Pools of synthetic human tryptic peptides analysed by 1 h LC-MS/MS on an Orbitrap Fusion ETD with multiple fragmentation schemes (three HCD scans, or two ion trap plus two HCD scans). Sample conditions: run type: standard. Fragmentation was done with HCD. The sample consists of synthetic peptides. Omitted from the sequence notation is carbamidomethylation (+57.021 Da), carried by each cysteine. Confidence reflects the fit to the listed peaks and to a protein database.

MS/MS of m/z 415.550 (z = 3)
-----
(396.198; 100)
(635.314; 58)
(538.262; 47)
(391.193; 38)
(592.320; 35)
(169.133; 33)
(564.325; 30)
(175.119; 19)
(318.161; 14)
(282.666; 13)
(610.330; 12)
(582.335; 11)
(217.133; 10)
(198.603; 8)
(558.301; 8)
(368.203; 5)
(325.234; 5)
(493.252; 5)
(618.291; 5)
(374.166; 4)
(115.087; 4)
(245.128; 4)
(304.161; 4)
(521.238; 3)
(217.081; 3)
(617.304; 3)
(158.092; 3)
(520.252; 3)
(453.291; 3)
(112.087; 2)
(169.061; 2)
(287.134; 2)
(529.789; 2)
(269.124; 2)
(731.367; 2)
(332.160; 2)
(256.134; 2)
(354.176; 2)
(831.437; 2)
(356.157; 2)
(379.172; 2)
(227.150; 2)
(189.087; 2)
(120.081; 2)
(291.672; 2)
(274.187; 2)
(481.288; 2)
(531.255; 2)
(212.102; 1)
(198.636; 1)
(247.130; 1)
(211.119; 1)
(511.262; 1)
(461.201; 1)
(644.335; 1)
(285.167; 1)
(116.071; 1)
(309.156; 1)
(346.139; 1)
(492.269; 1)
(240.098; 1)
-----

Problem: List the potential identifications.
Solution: EGARPVPFSER, 99%

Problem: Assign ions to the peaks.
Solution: y1 (175.119); y2 (304.161); y3 (391.193); y4 (538.262); y5 (635.314); y5^2+ (318.161); y7 (831.437); y9^2+ (529.789); y10^2+ (558.301); b5 (511.262); b5^2+ (256.134); b6 (610.330); y1-NH3 (158.092); y2-NH3 (287.134); y3-NH3 (374.166); y4-H2O (520.252); y4-NH3 (521.238); y5-H2O (617.304); y5-NH3 (618.291); y5-H2O^2+ (309.156); b2-H2O (169.061); b3-H2O (240.098); b4-H2O (396.198); b4-H2O^2+ (198.603); b5-H2O (493.252); b5-H2O^2+ (247.130); b6-H2O (592.320); a6 (582.335); SE-CO internal (189.087); SE internal (217.081); PF-CO internal (217.133); PF internal (245.128); GAR internal (285.167); PFS internal (332.160); PFSE internal (461.201); imm. R-NH3 (112.087); imm. F (120.081)

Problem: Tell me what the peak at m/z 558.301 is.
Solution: For m/z 558.301, the assignment is y10^2+: the last 10 residues (GARPVPFSER), charge 2+.

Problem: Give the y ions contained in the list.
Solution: y1, y2, y3, y4, y5, y7, y9 and y10.

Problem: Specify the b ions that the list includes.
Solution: b5 and b6.